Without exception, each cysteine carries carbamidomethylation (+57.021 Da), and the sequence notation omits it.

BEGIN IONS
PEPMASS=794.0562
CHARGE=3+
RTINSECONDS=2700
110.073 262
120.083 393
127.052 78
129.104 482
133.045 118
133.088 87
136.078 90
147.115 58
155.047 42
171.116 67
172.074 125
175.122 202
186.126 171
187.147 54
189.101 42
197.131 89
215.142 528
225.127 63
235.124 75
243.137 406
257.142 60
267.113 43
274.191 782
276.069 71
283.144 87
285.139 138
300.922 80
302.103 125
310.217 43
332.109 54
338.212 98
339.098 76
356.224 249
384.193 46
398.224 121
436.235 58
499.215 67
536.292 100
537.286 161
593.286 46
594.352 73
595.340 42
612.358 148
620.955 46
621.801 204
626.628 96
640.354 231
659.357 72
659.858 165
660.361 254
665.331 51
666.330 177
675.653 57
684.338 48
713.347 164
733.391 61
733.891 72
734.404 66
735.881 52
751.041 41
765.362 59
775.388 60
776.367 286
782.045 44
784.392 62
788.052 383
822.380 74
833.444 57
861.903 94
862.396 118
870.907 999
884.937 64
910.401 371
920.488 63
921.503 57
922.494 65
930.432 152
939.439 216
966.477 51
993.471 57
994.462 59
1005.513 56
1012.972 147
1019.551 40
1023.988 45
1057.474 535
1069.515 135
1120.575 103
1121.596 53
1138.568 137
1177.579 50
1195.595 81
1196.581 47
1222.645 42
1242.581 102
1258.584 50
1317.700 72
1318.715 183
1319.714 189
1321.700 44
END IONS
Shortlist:
  EILFHPNATDGKFDEETFNR (99%)
Modifications: none; Elemental formula: C106H154N28O35; Mass error: +14.1 ppm; Cleavages seen: 16 of 19; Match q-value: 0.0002; Protein: Insulinase family protein (CKN69_12495, A0A5F0MDD5)
Explained peaks: [(175.12, "y(1)"), (436.24, "y(3)"), (537.29, "y(4)"), (666.33, "y(5)"), (910.40, "y(7)"), (1057.47, "y(8)"), (593.29, "y(9)^2"), (1242.58, "y(10)"), (621.80, "y(10)^2"), (765.36, "y(13)^2"), (822.38, "y(14)^2"), (870.91, "y(15)^2"), (939.44, "y(16)^2"), (1012.97, "y(17)^2"), (675.65, "y(17)^3"), (1069.52, "y(18)^2"), (713.35, "y(18)^3"), (751.04, "y(19)^3"), (243.14, "b(2)"), (356.22, "b(3)"), (640.35, "b(5)"), (922.49, "b(8)"), (1138.57, "b(10)"), (1195.60, "b(11)"), (735.88, "b(13)^2"), (861.90, "y(15)-H2O^2"), (862.40, "y(15)-NH3^2"), (930.43, "y(16)-H2O^2"), (225.13, "b(2)-H2O"), (338.21, "b(3)-H2O"), (833.44, "b(7)-H2O"), (1177.58, "b(11)-H2O"), (784.39, "b(14)-H2O^2"), (215.14, "a(2)"), (612.36, "a(5)"), (788.05, "prec-H2O^3"), (186.13, "GK internal"), (235.12, "HP internal"), (257.14, "FH-CO internal"), (283.14, "PNA internal"), (285.14, "FH internal"), (384.19, "PNAT internal"), (398.22, "LFH internal"), (110.07, "Imm-H"), (120.08, "Imm-F")]

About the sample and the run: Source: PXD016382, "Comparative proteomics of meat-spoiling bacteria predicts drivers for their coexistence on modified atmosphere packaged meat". Recorded for this sample: material: bacterial cells; medium: meat simulation medium; time: exponential growth phase. Protease: trypsin. The peptide ions were fragmented by HCD; the mass spectrometer was Q Exactive HF-X.